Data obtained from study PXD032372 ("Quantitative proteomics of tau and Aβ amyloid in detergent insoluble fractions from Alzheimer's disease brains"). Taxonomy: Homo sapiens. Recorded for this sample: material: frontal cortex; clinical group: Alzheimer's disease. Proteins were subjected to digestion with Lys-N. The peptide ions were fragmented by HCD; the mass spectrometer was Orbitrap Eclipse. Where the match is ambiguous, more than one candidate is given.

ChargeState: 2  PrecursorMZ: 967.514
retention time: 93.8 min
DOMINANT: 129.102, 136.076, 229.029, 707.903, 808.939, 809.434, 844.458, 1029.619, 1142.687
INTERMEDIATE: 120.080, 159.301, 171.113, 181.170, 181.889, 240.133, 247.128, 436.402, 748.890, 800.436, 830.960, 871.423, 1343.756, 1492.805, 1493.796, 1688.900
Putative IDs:
* KEIFLRELISNASDALD 90%
Modified residues: none | Molecular formula: C85H140N22O29 | Calculated mass: 1933.0157 Da | Intensity explained: 48% | Cleavages seen: 6 of 16 | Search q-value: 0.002 | Observed mass: 1933.013 Da
Peak identities:
247.128: y2
1029.619: b8
1142.687: b9
1343.756: b11
707.903: b12²⁺
808.939: b14²⁺
844.458: b15²⁺
240.133: b2-H2O
800.436: b14-NH3²⁺
120.080: Imm-F
809.434: b14²⁺ iso1